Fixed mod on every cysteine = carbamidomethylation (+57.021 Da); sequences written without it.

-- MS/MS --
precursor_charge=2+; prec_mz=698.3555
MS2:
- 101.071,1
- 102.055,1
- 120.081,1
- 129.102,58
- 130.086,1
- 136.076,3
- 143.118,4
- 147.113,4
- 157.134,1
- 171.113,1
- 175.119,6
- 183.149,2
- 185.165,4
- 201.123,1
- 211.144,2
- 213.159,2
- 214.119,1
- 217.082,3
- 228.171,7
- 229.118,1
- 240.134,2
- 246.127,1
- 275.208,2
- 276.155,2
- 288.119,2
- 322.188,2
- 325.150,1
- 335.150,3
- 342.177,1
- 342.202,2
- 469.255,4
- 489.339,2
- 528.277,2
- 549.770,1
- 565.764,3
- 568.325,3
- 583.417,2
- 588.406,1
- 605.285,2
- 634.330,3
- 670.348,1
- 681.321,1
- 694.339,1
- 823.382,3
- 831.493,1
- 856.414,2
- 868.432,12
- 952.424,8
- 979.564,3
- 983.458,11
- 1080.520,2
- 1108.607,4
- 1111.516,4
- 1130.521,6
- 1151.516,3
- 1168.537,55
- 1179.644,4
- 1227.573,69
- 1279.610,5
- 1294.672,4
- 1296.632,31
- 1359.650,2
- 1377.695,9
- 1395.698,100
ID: VKGQDGNEVFFR [high]
Molecular formula: C62H94N18O19
Calculated mass: 1394.6943 Da
Error: +1.6 ppm
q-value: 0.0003
Stretches of unproven order: G6-E8
Interpreted peaks:
ion	m/z
y1 +R	175.119
y2 +F	322.188
y3 +F	469.255
y4 +V	568.325
y7 +GNE	868.432
y8 +D	983.458
y9 +Q	1111.516
y10 +G	1168.537
y11 +K	1296.632
b2 +VK	228.171
b5 +GQD	528.277
y10-NH3	1151.516
y11-NH3	1279.610
b2-NH3	211.144
parent	1395.698
immonium Q	101.071
immonium E	102.055
immonium F	120.081

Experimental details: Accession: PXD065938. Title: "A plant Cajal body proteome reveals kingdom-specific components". Organism(s): Nicotiana benthamiana. Recorded for this sample: material: leaf nuclear fractions and isolated Cajal bodies; extract: fluorescence-activated sorted nuclei and particles, crosslink reversed; method: label-free, Orbitrap Exploris 480, top20 HCD; pooled peak list. For digestion, trypsin was used. Where isotope peaks gave a fragment's charge, it was converted to its singly charged m/z.